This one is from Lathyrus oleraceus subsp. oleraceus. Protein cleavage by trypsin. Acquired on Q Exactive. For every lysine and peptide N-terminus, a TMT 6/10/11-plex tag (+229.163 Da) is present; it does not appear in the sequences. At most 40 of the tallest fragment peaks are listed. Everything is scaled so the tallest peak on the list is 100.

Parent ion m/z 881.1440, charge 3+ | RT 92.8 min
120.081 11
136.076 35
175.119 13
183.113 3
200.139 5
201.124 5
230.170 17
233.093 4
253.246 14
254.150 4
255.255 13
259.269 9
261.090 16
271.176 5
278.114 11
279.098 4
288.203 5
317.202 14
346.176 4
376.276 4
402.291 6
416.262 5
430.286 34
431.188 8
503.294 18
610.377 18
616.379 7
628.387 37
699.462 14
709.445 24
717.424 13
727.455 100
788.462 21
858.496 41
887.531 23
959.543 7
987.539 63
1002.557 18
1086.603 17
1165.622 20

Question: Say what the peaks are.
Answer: 175.119 = y1 +R, 288.203 = y2 +L, 416.262 = y3 +Q, 503.294 = y4 +S, 616.379 = y5 +I, 717.424 = y6 +T, 788.462 = y7 +A, 887.531 = y8 +V, 1002.557 = y9 +D, 1165.622 = y10 +Y, 317.202 = b1 +S, 430.286 = b2 +L, 628.387 = b4 +PT, 727.455 = b5 +V, 858.496 = b6 +M, 987.539 = b7 +E, 1086.603 = b8 +V, 271.176 = y2-NH3, 610.377 = b4-H2O, 709.445 = b5-H2O, 402.291 = a2, 699.462 = a5, 959.543 = a7, 183.113 = internal TV-H2O, 201.124 = internal TV, 233.093 = internal ME-CO, 261.090 = internal ME, 278.114 = internal YN, 279.098 = internal YD, 136.076 = imm Y, 230.170 = cleaved tag

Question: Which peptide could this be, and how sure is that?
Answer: SLPTVMEVYNLYDVATISQLR
Conf.: confident
Runners-up: -

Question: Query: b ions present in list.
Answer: b1, b2, b4, b5, b6, b7 and b8.

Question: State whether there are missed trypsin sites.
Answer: Zero missed sites.

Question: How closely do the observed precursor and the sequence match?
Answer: The m/z calculates to 881.1418, so the error is +2.5 ppm.